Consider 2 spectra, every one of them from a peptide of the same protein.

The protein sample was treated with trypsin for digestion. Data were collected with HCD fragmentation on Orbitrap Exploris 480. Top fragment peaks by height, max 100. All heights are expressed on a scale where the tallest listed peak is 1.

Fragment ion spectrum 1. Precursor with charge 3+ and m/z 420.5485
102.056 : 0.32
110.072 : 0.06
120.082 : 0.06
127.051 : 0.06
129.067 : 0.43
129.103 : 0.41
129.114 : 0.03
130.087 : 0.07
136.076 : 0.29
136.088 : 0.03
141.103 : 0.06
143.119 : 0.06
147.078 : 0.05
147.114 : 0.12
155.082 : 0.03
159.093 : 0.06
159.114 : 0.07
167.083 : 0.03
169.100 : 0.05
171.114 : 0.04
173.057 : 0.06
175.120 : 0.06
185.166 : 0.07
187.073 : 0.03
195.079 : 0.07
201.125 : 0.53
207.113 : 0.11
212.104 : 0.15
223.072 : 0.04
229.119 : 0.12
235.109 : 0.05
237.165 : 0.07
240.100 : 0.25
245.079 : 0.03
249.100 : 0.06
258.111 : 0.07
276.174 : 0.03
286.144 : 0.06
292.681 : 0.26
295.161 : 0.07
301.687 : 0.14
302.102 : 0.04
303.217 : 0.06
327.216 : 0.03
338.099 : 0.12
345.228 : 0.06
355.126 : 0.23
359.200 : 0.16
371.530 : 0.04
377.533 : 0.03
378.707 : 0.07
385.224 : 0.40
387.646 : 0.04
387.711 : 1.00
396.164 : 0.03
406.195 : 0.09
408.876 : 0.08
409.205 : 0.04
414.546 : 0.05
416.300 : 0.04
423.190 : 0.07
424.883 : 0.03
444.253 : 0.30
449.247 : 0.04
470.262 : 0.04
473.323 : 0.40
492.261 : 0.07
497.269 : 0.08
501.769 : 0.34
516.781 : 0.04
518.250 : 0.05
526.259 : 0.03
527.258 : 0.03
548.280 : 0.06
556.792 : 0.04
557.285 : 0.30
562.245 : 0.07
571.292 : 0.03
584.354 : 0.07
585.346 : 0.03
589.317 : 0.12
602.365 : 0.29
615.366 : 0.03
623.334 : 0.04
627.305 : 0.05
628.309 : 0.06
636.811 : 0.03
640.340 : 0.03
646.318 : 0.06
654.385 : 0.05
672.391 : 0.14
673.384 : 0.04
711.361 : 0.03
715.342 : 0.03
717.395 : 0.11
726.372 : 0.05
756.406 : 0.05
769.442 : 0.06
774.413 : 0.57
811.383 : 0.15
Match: EQDLGDEGLRK
Posterior probability: 99%
Identified fragments: y1 +K 147.114 | y2 +R 303.217 | y3 +L 416.300 | y4 +G 473.323 | y4(2+) 237.165 | y5 +E 602.365 | y5(2+) 301.687 | y6 +D 717.395 | y6(2+) 359.200 | y7 +G 774.413 | y7(2+) 387.711 | y8(2+) +L 444.253 | y9(2+) +D 501.769 | y10(3+) +Q 377.533 | b2 +EQ 258.111 | y1-18 129.103 | y1-17 130.087 | y5-18 584.354 | y5-18(2+) 292.681 | y7-18 756.406 | y7-18(2+) 378.707 | y10-18(2+) 556.792 | y10-17(2+) 557.285 | b2-18 240.100 | b3-18 355.126 | a1 102.056 | prec-18(3+) 414.546 | internal LG-28 143.119 | internal LG 171.114 | internal GD 173.057 | internal EG 187.073 | internal DL-28 201.125 | internal DL 229.119 | internal DE 245.079 | internal DLG 286.144 | internal GDE 302.102 | internal GLR 327.216 | immonium R 129.114

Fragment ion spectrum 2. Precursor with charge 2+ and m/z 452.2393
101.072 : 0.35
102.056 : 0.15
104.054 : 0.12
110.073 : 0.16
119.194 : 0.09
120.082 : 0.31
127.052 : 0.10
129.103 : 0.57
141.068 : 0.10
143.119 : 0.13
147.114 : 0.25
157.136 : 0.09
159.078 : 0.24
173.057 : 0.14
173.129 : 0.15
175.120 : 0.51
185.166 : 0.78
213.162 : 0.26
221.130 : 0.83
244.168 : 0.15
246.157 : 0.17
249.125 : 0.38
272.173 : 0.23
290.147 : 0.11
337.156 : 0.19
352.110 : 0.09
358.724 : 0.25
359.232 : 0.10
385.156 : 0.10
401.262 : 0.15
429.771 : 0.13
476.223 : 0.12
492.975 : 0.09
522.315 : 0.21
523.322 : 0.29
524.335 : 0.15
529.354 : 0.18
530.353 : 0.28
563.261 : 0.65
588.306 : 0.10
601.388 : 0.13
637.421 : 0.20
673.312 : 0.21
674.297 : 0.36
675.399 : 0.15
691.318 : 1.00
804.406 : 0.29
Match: VLQSWDR
Posterior probability: 99%
Identified fragments: y1 +R 175.120 | y2 +D 290.147 | y3 +W 476.223 | y4 +S 563.261 | y5 +Q 691.318 | y6 +L 804.406 | b2 +VL 213.162 | y5-18 673.312 | y5-17 674.297 | y5-18(2+) 337.156 | a2 185.166 | immonium Q 101.072

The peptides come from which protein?
Phosphatidylglycerol lysyltransferase C-terminal domain-containing protein (C3Y92_01170, A0A4V0YQD5, Solidesulfovibrio carbinolicus).

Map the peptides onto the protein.
VLQSWDR (191-197), EQDLGDEGLRK (262-272).

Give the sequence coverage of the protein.
Covered: 18 of 294 residues = 6%.